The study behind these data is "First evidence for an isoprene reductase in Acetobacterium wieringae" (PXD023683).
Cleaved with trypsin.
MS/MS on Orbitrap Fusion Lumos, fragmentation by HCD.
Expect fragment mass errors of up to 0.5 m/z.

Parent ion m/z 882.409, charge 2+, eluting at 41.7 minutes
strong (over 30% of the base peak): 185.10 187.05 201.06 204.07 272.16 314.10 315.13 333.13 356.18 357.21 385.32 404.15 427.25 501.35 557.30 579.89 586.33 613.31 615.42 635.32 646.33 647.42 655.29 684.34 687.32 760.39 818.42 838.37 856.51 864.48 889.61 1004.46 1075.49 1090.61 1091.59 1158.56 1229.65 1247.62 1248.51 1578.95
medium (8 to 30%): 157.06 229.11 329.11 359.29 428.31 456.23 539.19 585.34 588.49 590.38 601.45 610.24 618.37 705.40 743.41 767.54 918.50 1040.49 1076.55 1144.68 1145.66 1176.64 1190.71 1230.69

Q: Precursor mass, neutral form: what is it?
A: The neutral mass is 1762.803 Da, from (m/z − 1.00728) × 2.

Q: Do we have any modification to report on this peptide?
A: No.

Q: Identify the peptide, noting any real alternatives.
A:
  LDYPEEAWATAIAEAN (prob. 99%)

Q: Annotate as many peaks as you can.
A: a(2) at 201.06; y(2) at 204.07; b(2) at 229.11; y(3) at 333.13; y(4) at 404.15; y(6) at 588.49; a(5) at 590.38; b(5) at 618.37; y(8)-NH3 at 743.41; y(8) at 760.39; b(7) at 818.42; b(8) at 1004.46; b(9) at 1075.49; b(9) M+1 at 1076.55; b(10)-H2O at 1158.56; b(10) at 1176.64; b(11) at 1247.62; b(11) M+1 at 1248.51

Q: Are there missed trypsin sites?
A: Count: 0.

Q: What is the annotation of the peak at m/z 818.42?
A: The signal at m/z 818.42 is annotated b(7): the first 7 residues (LDYPEEA), charge 1+.

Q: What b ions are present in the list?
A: b2, b5, b7, b8, b9, b10 and b11.

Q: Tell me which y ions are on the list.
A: y2, y3, y4, y6 and y8.